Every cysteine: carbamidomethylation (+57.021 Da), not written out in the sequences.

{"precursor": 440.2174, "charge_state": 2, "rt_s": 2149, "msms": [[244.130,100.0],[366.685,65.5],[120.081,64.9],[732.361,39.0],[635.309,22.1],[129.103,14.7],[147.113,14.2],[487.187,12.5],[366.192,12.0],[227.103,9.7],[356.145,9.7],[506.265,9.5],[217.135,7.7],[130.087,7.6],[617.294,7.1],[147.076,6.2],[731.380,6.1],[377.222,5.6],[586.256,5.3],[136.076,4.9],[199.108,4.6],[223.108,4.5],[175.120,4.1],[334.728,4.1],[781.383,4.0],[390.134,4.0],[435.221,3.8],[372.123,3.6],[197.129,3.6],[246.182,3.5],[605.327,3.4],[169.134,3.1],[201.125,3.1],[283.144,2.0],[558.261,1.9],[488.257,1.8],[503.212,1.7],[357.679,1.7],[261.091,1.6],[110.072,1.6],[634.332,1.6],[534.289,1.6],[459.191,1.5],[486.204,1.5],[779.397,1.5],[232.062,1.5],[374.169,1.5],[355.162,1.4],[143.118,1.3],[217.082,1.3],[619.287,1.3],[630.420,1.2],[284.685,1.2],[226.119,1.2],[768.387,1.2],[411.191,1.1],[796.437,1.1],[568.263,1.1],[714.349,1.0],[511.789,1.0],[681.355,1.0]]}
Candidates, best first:
#1 FPQ[+0.9840]EMVK	very high, 99%
Mods: deamidation on Q3 | Theoretical neutral mass: 878.4208 Da | From protein: Interferon omega-1 (IFNW1, P05000) | Protein's organism: Homo sapiens | Residues whose order the peaks leave open: none
Ion assignments: 147.113 is y1, 246.182 is y2, 377.222 is y3, 506.265 is y4, 635.309 is y5, 732.361 is y6, 366.685 is y6++, 374.169 is b3, 503.212 is b4, 129.103 is y1-H2O, 130.087 is y1-NH3, 488.257 is y4-H2O, 617.294 is y5-H2O, 714.349 is y6-H2O, 357.679 is y6-H2O++, 217.135 is a2, 199.108 is PQ[+0.9840]-CO internal, 227.103 is PQ[+0.9840] internal, 261.091 is EM internal, 356.145 is PQ[+0.9840]E internal, 372.123 is Q[+0.9840]EM-H2O internal, 390.134 is Q[+0.9840]EM internal, 487.187 is PQ[+0.9840]EM internal, 586.256 is PQ[+0.9840]EMV internal, 120.081 is immonium F

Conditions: The sample was obtained from Homo sapiens. Digested with trypsin. The fragmentation method was HCD.